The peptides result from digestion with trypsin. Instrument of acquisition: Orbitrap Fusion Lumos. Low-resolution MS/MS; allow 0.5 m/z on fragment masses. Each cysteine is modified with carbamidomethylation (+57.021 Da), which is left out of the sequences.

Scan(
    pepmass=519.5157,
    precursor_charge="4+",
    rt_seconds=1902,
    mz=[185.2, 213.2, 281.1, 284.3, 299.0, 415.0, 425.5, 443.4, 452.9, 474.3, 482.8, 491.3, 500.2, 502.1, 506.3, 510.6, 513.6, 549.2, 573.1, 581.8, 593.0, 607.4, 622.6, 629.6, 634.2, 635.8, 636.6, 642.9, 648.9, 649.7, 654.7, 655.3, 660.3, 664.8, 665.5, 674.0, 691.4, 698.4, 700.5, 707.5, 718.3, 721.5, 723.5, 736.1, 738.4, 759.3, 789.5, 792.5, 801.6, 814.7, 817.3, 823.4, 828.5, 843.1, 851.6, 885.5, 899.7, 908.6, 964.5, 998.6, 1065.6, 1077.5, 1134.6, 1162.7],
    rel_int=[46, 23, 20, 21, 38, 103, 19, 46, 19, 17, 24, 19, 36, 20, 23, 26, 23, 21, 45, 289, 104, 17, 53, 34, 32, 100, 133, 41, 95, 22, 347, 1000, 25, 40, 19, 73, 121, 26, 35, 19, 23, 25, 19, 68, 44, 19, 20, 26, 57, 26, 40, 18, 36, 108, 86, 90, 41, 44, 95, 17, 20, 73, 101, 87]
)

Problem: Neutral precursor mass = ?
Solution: The calculation (m/z − 1.00728) × 4 returns 2074.034 Da.

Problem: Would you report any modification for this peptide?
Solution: The answer is no.

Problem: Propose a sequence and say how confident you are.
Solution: IGEMERDVFIGHGAAMTLK 0.99

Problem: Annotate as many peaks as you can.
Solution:
691.4 → y7
828.5 → y8
415.0 → y8^2+
885.5 → y9
443.4 → y9^2+
998.6 → y10
593.0 → y16^3+
635.8 → y17^3+
654.7 → y18^3+
1077.5 → b9
721.5 → b13^2+
792.5 → b15^2+
908.6 → b17^2+
648.9 → y18-H2O^3+
698.4 → b6-H2O

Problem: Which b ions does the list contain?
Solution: b9, b13, b15 and b17.

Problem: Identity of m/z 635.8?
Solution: The peak at m/z 635.8 belongs to y17^3+, i.e. the last 17 residues (EMERDVFIGHGAAMTLK), charge 3+.